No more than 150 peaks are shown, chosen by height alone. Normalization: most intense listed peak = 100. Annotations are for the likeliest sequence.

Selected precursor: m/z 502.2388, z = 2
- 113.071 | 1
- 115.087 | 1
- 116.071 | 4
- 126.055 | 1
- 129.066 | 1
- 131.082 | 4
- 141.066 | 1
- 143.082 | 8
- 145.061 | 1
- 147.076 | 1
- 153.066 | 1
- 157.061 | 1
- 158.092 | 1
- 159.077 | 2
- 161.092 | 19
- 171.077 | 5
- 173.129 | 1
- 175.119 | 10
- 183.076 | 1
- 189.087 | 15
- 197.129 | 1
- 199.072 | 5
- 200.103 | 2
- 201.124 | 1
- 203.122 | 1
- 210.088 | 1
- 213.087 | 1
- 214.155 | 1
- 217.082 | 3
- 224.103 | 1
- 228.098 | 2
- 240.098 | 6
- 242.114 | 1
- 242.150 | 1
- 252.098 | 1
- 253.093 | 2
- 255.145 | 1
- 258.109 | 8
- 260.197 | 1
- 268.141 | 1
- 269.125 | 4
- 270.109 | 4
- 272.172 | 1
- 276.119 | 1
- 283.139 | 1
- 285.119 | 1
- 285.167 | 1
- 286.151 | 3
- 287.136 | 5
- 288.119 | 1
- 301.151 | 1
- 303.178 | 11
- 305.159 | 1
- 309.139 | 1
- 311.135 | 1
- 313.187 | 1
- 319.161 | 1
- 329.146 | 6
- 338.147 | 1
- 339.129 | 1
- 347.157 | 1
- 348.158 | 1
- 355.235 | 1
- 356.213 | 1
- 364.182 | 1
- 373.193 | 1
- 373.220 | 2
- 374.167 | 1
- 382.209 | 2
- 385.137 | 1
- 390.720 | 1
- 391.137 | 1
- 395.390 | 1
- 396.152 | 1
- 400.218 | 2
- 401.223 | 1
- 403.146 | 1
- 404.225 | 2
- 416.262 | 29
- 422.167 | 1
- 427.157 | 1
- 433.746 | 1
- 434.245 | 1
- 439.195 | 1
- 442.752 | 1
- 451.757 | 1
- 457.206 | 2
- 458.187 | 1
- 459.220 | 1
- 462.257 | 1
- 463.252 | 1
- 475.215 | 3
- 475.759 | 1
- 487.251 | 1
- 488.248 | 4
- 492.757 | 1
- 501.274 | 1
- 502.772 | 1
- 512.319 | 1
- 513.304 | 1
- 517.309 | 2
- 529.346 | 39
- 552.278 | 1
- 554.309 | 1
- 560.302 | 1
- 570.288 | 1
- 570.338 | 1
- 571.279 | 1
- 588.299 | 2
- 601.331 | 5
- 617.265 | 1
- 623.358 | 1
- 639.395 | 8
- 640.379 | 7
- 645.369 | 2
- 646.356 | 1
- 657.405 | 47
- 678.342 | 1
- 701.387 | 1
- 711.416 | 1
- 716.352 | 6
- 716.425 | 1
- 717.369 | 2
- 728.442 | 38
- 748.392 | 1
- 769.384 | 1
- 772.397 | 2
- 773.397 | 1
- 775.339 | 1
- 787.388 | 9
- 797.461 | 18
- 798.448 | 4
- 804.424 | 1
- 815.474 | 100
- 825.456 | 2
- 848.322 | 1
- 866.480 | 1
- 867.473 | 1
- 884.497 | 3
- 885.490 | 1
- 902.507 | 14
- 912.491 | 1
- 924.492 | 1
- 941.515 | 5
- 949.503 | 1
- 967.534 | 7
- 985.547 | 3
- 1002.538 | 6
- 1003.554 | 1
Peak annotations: y1 +R at 175.119; y2 +P at 272.172; y3 +T at 373.220; y4 +D at 488.248; y5 +L at 601.331; y6 +D at 716.352; y7 +A at 787.388; b2 +DT at 217.082; b3 +A at 288.119; b4 +D at 403.146; y1-17 at 158.092; y2-17 at 255.145; y7-18 at 769.384; b2-18 at 199.072; b3-18 at 270.109; b4-18 at 385.137; a2 at 189.087
Candidates, best first: {"DTADLDTPR": "90%"}
Molecular formula: C40H66N12O18
Precursor error: +1.2 ppm
Share of listed intensity explained: 12%
Protein: Ras-like protein family member 12 (RASL12, Q9NYN1)
Species: Homo sapiens
Measured neutral mass: 1002.463 Da
Order taken from the database: D1-T2
Probable second peptide in the scan: TSSAQIIQR (2+, m/z 502.28): b3 at 276.119; y2 at 303.178; b4 at 347.157; y3 at 416.262; b5 at 475.215; y4 at 529.346; b6 at 588.299; y5 at 657.405; b7 at 701.387; y6 at 728.442; y7 at 815.474; y8 at 902.507

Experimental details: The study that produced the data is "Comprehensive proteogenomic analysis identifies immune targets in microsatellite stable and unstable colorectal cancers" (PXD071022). The sample analysed here came from Homo sapiens. Recorded for this sample: material: primary tumor tissue (colon); clinical group: colorectal adenocarcinoma; extract: HLA class I peptides (W6/32 immunoprecipitation). Digestion enzyme: none used. The instrument was Orbitrap Ascend.